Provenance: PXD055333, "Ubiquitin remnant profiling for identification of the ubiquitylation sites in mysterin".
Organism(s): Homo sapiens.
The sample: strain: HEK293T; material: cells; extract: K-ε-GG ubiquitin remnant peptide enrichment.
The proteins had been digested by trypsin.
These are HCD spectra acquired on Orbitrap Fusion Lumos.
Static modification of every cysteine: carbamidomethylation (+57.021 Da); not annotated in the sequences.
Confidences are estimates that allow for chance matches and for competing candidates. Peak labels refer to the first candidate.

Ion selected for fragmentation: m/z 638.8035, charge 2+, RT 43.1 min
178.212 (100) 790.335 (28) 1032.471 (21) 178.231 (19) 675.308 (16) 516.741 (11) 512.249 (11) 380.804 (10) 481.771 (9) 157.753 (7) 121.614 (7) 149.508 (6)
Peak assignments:
512.249 y4
675.308 y5
790.335 y6
1032.471 y7
516.741 y7(2+)
Best match: LMK[GG]DYYSSR
Match probability: 99%
Mods: a diglycine remnant of ubiquitin on K3 | Calculated monoisotopic mass: 1275.5918 Da | Bonds covered: 4 of 8 | Source protein: Protein CMSS1 (CMSS1, Q9BQ75) | Taxon: Homo sapiens | Stretches of unproven order: L1-M2, Y6-R9